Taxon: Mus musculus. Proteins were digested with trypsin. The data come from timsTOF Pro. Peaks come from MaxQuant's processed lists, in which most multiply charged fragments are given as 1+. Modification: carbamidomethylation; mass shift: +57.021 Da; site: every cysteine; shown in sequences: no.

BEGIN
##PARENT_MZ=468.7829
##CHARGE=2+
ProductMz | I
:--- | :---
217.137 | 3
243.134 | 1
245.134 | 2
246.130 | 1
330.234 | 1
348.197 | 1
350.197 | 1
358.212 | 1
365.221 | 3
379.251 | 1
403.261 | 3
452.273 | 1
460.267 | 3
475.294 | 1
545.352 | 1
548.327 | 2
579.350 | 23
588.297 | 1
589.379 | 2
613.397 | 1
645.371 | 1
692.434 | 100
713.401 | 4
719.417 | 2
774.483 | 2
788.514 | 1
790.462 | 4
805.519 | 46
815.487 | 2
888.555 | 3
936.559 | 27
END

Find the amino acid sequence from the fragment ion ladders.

With a charge of 2+, the precursor at m/z 468.7829 amounts to 935.551 Da as a neutral molecule.

y fragments, read from the C-terminus, starting with one water and one proton (19.018):
y? 365.221: +346.203 = residues left unassigned
y? 579.350: +214.129 = a gap, perhaps L/I + T
y? 692.434: +113.084 = L/I
y? 805.519: +113.085 = L/I
What is left from the last y ion to MH+: 131.04 = M

The b ladder begins at 1.007 (a proton) and is read from the N-terminus:
b2 245.134: +244.127 = a gap, perhaps F + P, or L/I + M
b3 358.212: +113.078 = L/I
b? 719.417: +361.205 = residues left unassigned
b? 790.462: +71.045 = A
From the last b ion to the whole peptide (MH+, less water): 128.09 = K

Joining the ladders at b 719.417 and y 365.221: 147.07 = F

Reading, N- to C-terminus: MLL[214.129]FAK (unresolved stretches are given as masses). I and L are not distinguished.

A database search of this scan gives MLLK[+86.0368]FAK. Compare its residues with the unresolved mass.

214.129 Da is K[+86.0368], whose residues add up to 214.132.
Its calculated mass is 935.551 Da, and the precursor gives 935.551.

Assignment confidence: high, 90%
Peak assignments:
365.221  y3 +FAK
579.350  y4 +K[+86.0368]
692.434  y5 +L
805.519  y6 +L
403.261  y6++
245.134  b2 +ML
358.212  b3 +L
719.417  b5 +K[+86.0368]F
790.462  b6 +A
348.197  y3-NH3
217.137  a2
460.267  p-NH3++
936.559  p
475.294  int LK[+86.0368]F